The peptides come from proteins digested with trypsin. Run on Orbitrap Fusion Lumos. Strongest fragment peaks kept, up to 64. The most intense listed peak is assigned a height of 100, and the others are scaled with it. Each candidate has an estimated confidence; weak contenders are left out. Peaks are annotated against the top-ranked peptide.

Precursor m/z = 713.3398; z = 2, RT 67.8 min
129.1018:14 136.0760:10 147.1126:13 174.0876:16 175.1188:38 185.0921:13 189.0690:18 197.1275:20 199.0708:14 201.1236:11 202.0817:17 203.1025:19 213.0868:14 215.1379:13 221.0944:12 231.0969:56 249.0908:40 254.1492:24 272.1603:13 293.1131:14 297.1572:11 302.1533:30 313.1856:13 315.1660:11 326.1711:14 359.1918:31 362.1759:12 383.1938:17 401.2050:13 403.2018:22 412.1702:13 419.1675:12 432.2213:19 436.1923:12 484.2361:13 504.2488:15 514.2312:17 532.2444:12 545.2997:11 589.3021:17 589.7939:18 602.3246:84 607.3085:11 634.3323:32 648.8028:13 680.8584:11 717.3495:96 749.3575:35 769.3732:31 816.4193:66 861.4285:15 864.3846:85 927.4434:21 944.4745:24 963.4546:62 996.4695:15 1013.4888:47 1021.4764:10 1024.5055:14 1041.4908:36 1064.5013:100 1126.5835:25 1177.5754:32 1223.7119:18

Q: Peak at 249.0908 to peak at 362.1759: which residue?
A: Here the gap is 113.0851, a match for leucine or isoleucine (L/I) with its residue mass of 113.0841.

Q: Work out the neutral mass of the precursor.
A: In daltons, 1424.665, from (m/z − 1.00728) × 2.

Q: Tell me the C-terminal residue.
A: Residue: arginine (R).

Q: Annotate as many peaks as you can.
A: y1 +R = 175.12 | y3 +C(cam)T = 436.19 | y5 +VV = 634.33 | y6 +D = 749.36 | y7 +D = 864.38 | y8 +V = 963.45 | y9 +T = 1064.50 | y10 +L = 1177.58 | y10++ = 589.30 | b2 +M(ox)T = 249.09 | b3 +L = 362.18 | y3-NH3 = 419.17 | b2-CH4SO = 185.09 | a2 = 221.09

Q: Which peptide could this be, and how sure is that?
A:
1) M(ox)TLTVDDVVC(cam)TR [confident, 99%]

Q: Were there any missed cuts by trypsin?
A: Count: 0.